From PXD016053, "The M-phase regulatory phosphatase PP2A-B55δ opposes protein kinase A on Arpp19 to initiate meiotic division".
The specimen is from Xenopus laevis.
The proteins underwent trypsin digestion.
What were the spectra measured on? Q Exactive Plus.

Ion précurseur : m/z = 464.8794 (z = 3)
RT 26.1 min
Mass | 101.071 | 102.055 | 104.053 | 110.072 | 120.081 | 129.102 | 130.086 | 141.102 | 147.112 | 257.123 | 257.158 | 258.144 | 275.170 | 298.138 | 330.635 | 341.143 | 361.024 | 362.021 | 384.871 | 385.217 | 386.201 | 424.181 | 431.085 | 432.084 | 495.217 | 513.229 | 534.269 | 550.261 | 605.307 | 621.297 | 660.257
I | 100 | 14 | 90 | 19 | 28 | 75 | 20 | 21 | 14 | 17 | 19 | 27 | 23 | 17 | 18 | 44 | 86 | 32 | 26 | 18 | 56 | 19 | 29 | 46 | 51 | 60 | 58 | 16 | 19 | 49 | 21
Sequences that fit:
#1 APENTM(+15.99)QAMQQK (60%)
#2 APENTMQAM(+15.99)QQK (40%)
The doubt is over which residue is modified.
Labelled peaks for the leading candidate: 101.071 [Imm-Q]; 102.055 [Imm-E]; 104.053 [Imm-M]; 129.102 [y1-18]; 130.086 [y1-17]; 141.102 [a2]; 147.112 [y1]; 257.123 [int. QQ]; 257.158 [y2-18]; 258.144 [y2-17]; 275.170 [y2]; 298.138 [b3]; 341.143 [int. PEN]; 385.217 [y3-18]; 386.201 [y3-17]; 495.217 [b5-18]; 513.229 [b5]; 534.269 [y4]; 605.307 [y5]; 660.257 [b6]